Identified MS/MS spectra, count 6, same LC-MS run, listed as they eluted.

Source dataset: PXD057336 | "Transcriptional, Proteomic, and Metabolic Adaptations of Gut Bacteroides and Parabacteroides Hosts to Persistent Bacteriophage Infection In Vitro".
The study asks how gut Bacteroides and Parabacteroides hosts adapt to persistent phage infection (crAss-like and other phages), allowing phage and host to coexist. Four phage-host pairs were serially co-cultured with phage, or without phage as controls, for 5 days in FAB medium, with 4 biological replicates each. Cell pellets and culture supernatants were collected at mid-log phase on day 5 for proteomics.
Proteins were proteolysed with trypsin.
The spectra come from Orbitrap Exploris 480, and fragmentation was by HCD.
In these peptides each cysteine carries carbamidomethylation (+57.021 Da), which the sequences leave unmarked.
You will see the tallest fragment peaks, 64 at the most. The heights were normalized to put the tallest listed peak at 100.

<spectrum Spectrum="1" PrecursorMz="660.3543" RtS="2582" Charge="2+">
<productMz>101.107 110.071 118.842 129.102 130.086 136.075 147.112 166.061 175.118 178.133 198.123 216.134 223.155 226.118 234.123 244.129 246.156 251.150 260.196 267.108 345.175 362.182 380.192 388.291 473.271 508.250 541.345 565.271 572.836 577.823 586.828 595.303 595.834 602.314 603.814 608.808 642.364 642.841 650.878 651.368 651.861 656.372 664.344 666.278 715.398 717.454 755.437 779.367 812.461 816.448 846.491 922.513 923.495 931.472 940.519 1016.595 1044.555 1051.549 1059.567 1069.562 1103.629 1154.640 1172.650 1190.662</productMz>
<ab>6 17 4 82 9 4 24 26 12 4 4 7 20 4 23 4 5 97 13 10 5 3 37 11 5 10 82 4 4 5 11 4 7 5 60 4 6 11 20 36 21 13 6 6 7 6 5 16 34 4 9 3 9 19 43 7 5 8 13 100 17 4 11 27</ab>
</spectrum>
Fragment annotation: {"y1 +R": 175.118, "y2 +A": 246.156, "y5 +PVV": 541.345, "y6 +D": 656.372, "y7 +V": 755.437, "y8 +G": 812.461, "y9 +Q": 940.519, "y10 +E": 1069.562, "y11^2 +H": 603.814, "b2 +LH": 251.150, "b3 +E": 380.192, "b4 +Q": 508.250, "b5 +G": 565.271, "b6 +V": 664.344, "b7 +D": 779.367, "y9-18": 922.513, "y9-17": 923.495, "y10-18": 1051.549, "y11-17^2": 595.303, "b3-18": 362.182, "a2": 223.155, "int. HE": 267.108, "imm H": 110.071}
Proposed sequence: LHEQGVDPVVAR [near certain, 99%]
Molecular formula: C57H94N18O18 | Explained intensity: 54% | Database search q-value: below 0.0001 | Order taken from the database: P8-V10
Probable second peptide in the scan: KSSGLEITDKIK, 2+, precursor 659.88. Ions: y1 147.112, b2 216.134, y2 260.196, y3 388.291, b5 473.271, b6 602.314, b7 715.398, y6 717.454, b8 816.448, y7 846.491, b9 931.472, y9 1016.595, b10 1059.567, y10 1103.629, b11 1172.650, y11 1190.662

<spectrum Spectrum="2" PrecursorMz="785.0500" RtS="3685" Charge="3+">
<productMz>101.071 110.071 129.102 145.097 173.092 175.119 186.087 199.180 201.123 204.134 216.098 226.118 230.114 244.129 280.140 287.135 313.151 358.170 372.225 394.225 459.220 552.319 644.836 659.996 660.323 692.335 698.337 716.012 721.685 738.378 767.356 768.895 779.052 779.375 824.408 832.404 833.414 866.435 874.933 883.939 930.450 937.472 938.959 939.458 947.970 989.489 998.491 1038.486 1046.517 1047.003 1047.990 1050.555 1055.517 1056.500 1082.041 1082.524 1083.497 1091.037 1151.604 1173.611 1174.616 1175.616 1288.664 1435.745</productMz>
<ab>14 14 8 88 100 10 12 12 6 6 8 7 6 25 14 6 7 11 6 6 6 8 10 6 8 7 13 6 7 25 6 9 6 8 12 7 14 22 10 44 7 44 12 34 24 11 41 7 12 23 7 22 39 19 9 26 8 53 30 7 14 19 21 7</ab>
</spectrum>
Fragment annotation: {"y1 +R": 175.119, "y4 +TLY": 552.319, "y6 +GE": 738.378, "y7 +Q": 866.435, "y8 +A": 937.472, "y9 +I": 1050.555, "y10 +T": 1151.604, "y11 +H": 1288.664, "y11^2": 644.836, "y12 +F": 1435.745, "y13^2 +T": 768.895, "y14^2 +E": 833.414, "y15^2 +T": 883.939, "y16^2 +Q": 947.970, "y17^2 +T": 998.491, "y18^2 +N": 1055.517, "y19^2 +A": 1091.037, "b2 +TA": 173.092, "b3 +A": 244.129, "b4 +N": 358.170, "b5 +T": 459.220, "y14-18^2": 824.408, "y15-18^2": 874.933, "y16-18^2": 938.959, "y16-17^2": 939.458, "y17-18^2": 989.489, "y18-18^2": 1046.517, "y18-17^2": 1047.003, "y19-17^2": 1082.524, "b3-18": 226.118, "a2": 145.097, "precursor-18^3": 779.052, "precursor-17^3": 779.375, "int. AN": 186.087, "int. NT": 216.098, "int. TQ": 230.114, "int. ANT": 287.135, "imm Q": 101.071, "imm H": 110.071}
Proposed sequence: TAANTQTETFHTIAQGETLYR [near certain, 99%]
Molecular formula: C101H157N29O36 | Explained intensity: 80% | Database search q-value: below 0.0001 | Order taken from the database: T1-A2, G16-E17, T18-Y20

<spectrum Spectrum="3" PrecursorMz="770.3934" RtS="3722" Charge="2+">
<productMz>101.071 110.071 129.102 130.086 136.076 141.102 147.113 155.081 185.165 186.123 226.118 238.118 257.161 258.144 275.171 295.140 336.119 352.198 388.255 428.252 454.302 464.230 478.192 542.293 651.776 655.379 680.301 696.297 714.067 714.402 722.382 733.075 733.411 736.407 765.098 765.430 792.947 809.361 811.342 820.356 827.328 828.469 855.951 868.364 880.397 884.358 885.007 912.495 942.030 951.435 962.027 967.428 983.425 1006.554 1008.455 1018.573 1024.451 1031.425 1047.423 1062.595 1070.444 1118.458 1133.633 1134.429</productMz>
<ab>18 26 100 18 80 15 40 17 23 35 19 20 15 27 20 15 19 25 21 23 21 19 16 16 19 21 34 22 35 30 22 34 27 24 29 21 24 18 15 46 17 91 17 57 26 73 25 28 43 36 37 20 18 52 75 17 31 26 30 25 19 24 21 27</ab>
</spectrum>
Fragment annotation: {"y1 +K": 147.113, "y6": 722.382, "y9 +VQL": 1062.595, "y10 +A": 1133.633, "b3 +DGY": 336.119, "b5 +AA": 478.192, "y1-18": 129.102, "y1-17": 130.086, "imm Q": 101.071, "imm Y": 136.076}
Proposed sequence: DGYAAVQLGFQDKK [very likely, 90%]
Molecular formula: C69H106N18O22 | Explained intensity: 19% | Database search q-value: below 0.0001 | Order taken from the database: D1-Y3, V6-L8, G9-K13
Probable second peptide in the scan: TLHPDNMAAGPASYGM(+15.99)TDTMGR, 3+, precursor 770.67. Ions: b3 352.198, y4 464.230, y6 680.301, b7 809.361, b8 880.397, y8 884.358, b9 951.435, b10 1008.455, y9 1047.423

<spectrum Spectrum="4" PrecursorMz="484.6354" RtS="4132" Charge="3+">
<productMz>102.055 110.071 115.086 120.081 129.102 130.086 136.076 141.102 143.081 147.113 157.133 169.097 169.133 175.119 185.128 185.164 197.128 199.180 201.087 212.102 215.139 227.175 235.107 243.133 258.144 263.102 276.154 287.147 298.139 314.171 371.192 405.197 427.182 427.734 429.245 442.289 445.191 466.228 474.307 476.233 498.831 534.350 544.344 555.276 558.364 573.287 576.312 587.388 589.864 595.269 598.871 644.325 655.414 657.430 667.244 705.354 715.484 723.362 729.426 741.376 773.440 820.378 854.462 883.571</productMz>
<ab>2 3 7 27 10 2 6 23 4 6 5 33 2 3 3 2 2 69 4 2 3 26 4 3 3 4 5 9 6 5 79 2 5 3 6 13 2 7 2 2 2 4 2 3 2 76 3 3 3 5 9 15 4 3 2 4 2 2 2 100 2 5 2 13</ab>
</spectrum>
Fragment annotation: {"y1 +R": 175.119, "y4 +SVI": 474.307, "y5 +I": 587.388, "y6 +K": 715.484, "y8 +PA": 883.571, "y8^2": 442.289, "y9^2 +L": 498.831, "y10^2 +A": 534.350, "y11^2 +E": 598.871, "y12^2 +I": 655.414, "b2 +AA": 143.081, "y11-18^2": 589.864, "a2": 115.086, "imm E": 102.055}
Proposed sequence: AAIEALPAKISVIR [very likely, 90%]
Molecular formula: C66H118N18O18 | Explained intensity: 11% | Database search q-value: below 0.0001 | Order taken from the database: P7-A8, S11-I13

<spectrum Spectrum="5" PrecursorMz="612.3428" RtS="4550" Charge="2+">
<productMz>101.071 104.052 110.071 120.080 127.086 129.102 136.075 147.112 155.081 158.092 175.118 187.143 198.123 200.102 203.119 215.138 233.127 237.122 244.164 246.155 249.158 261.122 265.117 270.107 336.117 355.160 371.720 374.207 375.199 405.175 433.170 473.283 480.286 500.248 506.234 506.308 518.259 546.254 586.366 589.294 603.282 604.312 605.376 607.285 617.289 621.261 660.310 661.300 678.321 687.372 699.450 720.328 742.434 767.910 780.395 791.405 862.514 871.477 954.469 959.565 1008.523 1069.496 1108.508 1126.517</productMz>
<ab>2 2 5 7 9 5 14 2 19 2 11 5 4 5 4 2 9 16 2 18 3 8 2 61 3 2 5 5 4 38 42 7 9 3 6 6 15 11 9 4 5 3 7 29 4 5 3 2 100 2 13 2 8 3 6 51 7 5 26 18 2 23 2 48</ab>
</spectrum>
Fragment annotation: {"y1 +R": 175.118, "y4 +GQI": 473.283, "y5 +I": 586.366, "y6 +L": 699.450, "y7 +Y": 862.514, "y8 +P": 959.565, "y8^2": 480.286, "b2 +TY": 265.117, "y1-17": 158.092, "a2": 237.122, "imm Q": 101.071, "imm Y": 136.075}
Proposed sequence: TYPYLIGQIR [very likely, 90%]
Molecular formula: C58H90N14O15 | Explained intensity: 15% | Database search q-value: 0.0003 | Order taken from the database: T1-Y2, G7-I9

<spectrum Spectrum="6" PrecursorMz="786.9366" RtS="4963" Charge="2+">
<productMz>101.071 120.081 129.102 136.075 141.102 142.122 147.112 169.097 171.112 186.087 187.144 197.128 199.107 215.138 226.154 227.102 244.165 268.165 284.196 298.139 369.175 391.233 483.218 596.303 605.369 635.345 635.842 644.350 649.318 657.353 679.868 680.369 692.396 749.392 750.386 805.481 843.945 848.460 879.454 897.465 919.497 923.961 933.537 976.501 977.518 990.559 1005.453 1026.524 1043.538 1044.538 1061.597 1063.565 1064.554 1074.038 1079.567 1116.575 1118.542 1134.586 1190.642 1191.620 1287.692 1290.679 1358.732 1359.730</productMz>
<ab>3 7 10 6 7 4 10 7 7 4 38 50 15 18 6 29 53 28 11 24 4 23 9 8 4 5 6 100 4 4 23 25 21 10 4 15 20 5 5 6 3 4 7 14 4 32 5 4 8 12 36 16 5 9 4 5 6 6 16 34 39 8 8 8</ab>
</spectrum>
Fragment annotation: {"y1 +K": 147.112, "y2 +P": 244.165, "y3 +F": 391.233, "y5 +TI": 605.369, "y6 +S": 692.396, "y7 +I": 805.481, "y8 +Q": 933.537, "y9 +G": 990.559, "y10 +A": 1061.597, "y11 +E": 1190.642, "y12 +P": 1287.692, "y12^2": 644.350, "y13 +A": 1358.732, "y13^2": 679.868, "b2 +LT": 215.138, "y1-18": 129.102, "y2-18": 226.154, "y12-18^2": 635.345, "y12-17^2": 635.842, "b2-18": 197.128, "b3-18": 268.165, "a2": 187.144, "int. AP-28": 141.102, "int. AP": 169.097, "int. GQ": 186.087, "int. PE-28": 199.107, "int. PE": 227.102, "int. APE": 298.139, "int. APEA": 369.175, "int. PEAGQ": 483.218, "int. PEAGQI": 596.303, "imm Q": 101.071, "imm F": 120.081, "y13^2 M+1": 680.369, "y13 M+1": 1359.730}
Proposed sequence: LTAPEAGQISTIFPK [near certain, 99%]
Molecular formula: C72H117N17O22 | Explained intensity: 75% | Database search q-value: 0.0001 | Order taken from the database: L1-T2, T11-I12
Probable second peptide in the scan: VAIVGASGAVGQEFLR, 2+, precursor 787.44. Ions: b2 171.112, b3 284.196, y6 749.392, y7 848.460, y8 919.497, y11 1134.586, y13 1290.679